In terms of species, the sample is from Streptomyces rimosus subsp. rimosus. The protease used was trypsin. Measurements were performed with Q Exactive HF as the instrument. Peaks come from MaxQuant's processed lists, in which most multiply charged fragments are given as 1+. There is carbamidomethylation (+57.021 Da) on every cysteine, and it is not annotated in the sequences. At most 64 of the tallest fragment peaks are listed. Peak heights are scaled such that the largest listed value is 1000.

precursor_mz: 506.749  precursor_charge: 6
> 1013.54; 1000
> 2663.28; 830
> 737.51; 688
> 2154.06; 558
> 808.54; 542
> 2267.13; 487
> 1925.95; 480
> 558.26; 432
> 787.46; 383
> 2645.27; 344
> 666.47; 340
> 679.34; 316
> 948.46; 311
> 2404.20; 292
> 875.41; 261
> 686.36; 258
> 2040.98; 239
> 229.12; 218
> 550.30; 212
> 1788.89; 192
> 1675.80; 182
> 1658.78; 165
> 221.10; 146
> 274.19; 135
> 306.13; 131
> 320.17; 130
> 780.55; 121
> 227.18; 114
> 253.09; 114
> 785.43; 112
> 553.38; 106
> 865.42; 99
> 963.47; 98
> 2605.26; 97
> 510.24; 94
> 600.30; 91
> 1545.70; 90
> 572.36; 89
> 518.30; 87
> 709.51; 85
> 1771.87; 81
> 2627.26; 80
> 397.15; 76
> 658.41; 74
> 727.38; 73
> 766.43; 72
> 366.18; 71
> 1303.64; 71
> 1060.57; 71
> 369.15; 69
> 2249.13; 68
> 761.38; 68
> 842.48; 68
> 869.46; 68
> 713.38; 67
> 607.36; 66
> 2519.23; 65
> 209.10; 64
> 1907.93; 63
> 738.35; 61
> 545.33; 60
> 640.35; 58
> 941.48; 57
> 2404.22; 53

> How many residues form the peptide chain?
27 residues long.

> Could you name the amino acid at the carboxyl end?
Residue: arginine (R).

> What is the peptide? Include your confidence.
AIGMGSDHLLDHLLSGDRDRDQDETIR
Reliability: 0.99
Lower-ranked matches: none

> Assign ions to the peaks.
y23: 2663.28
y18: 2154.06
y19: 2267.13
y16: 1925.95
y23-H2O: 2645.27
y20: 2404.20
y17: 2040.98
y15: 1788.89
y14: 1675.80
y14-NH3: 1658.78
y16^2: 963.47
y13-NH3: 1545.70
y4: 518.30
y15-NH3: 1771.87
GSDH internal: 397.15
DHL internal: 366.18
y10: 1303.64
y19-H2O: 2249.13
y6: 761.38
y21: 2519.23
y16-H2O: 1907.93
y12^2: 738.35

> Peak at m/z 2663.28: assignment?
The peak at m/z 2663.28 belongs to y23, i.e. the last 23 residues (GSDHLLDHLLSGDRDRDQDETIR), charge 1+.

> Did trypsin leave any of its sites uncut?
2: after R18 and R20.

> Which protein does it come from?
Phosphoglycolate phosphatase (gph1, A0ABY3YVZ8), residues 45 to 71.